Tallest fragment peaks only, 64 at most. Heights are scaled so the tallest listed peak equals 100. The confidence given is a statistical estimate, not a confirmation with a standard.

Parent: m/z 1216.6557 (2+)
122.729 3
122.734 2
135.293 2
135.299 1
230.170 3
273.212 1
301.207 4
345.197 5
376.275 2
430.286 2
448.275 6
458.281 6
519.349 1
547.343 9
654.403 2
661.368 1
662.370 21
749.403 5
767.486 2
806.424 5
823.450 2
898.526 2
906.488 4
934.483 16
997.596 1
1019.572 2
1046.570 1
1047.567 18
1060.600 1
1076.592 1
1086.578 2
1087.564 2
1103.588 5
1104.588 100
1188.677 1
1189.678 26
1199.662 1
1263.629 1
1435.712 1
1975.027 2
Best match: [+229.1629]-DIPVIMVTASEDEANLEK[+229.1629] [confident, 99%]
Mods: a TMT 6/10/11-plex tag on the N-terminus and a TMT 6/10/11-plex tag on K18; Chemical formula: C100[13C]8H180N22[15N]2O36S; Bond coverage: 8 of 17; Species: Oceanidesulfovibrio marinus; Observed mass: 2431.297 Da
Peak identities: 458.281 (b2), 345.197 (b1), 230.170 (intact tag), 376.275 (y1), 767.486 (b5), 654.403 (b4), 430.286 (a2), 1975.027 (y16), 898.526 (b6), 1435.712 (y11), 997.596 (b7), 1263.629 (y9)

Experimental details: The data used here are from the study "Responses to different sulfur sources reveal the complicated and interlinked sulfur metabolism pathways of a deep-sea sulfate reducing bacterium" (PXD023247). In terms of species, the sample is from Oceanidesulfovibrio marinus. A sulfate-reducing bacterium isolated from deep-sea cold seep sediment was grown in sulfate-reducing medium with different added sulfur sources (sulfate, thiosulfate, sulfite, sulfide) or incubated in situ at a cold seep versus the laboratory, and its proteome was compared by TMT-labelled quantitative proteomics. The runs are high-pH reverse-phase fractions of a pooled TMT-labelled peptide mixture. The sample: run type: fraction series; strain: CS1; material: cells. Digestion protease: trypsin. Mass spectrometer: Q Exactive Plus. Fragmentation method: HCD.